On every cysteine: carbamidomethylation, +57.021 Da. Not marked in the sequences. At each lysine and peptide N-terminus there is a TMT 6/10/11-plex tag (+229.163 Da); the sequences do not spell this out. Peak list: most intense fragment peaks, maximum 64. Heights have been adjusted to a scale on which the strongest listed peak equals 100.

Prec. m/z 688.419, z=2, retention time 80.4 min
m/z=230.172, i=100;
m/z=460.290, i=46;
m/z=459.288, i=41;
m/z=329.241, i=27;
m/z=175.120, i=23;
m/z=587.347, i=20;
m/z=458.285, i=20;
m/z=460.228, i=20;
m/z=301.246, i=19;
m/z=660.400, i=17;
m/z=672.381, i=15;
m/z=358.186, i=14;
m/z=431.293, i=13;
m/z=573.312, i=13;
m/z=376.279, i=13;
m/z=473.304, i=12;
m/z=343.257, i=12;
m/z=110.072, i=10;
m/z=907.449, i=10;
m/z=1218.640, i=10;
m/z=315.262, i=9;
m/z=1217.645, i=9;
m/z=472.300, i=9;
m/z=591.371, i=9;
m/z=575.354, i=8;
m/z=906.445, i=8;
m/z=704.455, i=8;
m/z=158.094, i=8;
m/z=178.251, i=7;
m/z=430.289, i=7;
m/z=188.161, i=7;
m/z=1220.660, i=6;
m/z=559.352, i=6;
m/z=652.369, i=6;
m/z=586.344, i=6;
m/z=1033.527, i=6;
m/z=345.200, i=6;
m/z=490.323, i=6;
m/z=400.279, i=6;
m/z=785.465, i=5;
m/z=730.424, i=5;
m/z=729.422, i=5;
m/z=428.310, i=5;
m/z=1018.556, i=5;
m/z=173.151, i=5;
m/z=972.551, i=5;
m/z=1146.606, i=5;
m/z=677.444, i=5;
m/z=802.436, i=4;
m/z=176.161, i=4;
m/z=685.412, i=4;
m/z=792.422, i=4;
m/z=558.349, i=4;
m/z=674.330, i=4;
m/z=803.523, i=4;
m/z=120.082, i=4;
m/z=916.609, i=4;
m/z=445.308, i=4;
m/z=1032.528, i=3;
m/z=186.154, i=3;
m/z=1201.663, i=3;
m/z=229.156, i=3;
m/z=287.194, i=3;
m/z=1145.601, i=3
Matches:
* DDLVITGGK, probable
PTMs: only the fixed ones
Calculated mass: 1374.8124 Da
Bond coverage: 7 of 8
Precursor neutral mass: 1374.823 Da
Fragment annotation: 230.17: cleaved tag; 460.23: b2; 672.38: b4; 573.31: b3; 376.28: y1; 591.37: y4; 704.46: y5; 345.20: b1; 490.32: y3; 785.47: b5; 803.52: y6; 916.61: y7

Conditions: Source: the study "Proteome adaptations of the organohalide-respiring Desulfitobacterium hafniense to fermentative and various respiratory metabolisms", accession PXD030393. The sample derives from Desulfitobacterium hafniense DCB-2. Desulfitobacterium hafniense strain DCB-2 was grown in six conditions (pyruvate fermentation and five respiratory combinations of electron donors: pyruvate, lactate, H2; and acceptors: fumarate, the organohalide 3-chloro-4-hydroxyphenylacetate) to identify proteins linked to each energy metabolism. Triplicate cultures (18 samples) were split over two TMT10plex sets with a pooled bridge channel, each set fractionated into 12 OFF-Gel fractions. The sample: strain: DCB-2; material: cells; extract: OFF-Gel peptide fraction; fraction: 01. Proteins were subjected to digestion with trypsin. Mass spectrometer Orbitrap Fusion Lumos, fragmentation HCD.